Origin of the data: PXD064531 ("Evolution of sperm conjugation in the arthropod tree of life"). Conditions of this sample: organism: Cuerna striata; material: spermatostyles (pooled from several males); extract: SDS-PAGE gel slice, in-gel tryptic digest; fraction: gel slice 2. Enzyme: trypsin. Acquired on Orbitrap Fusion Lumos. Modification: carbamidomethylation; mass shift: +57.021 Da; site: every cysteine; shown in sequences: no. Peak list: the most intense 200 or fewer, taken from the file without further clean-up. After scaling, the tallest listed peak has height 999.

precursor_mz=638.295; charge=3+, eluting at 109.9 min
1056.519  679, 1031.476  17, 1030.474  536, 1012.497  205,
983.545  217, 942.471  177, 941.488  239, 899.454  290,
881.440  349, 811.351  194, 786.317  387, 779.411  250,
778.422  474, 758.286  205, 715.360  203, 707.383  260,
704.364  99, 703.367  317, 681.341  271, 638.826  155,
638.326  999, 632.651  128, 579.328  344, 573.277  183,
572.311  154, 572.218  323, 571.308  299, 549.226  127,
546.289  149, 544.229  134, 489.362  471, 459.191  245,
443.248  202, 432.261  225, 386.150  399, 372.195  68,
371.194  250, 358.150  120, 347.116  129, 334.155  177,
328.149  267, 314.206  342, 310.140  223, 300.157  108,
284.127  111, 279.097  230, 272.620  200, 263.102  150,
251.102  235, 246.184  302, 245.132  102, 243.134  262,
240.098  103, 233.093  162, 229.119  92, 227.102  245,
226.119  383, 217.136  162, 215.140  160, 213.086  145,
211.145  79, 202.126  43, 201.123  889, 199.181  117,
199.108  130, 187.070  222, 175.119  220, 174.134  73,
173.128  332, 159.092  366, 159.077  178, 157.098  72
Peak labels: 246.18 -> y2 +VK, 432.26 -> y3 +W, 579.33 -> y4 +F, 707.38 -> y5 +Q, 778.42 -> y6 +A, 941.49 -> y7 +Y, 1056.52 -> y8 +D, 187.07 -> b2 +AD, 284.13 -> b3 +P, 572.22 -> b5 +QC, 758.29 -> b6 +W, 159.08 -> a2, 386.15 -> int(PQC), 159.09 -> imm(W)
Best match: ADPQCWVDYAQFWVK
Confidence in the match: 99%
Theoretical neutral mass: 1911.8614 Da
Backbone bonds with an ion: 11 of 14
From protein: Tetratricopeptide repeat protein 18 (g.25159, A0A1B6GW01)
Residues whose order the peaks leave open: A1-D2, Q4-C5, V14-K15
Likely co-fragmented peptide: SLLEQPETMLL (2+), giving 201.12 -> b2, 314.21 -> b3, 443.25 -> b4, 571.31 -> b5, 703.37 -> y6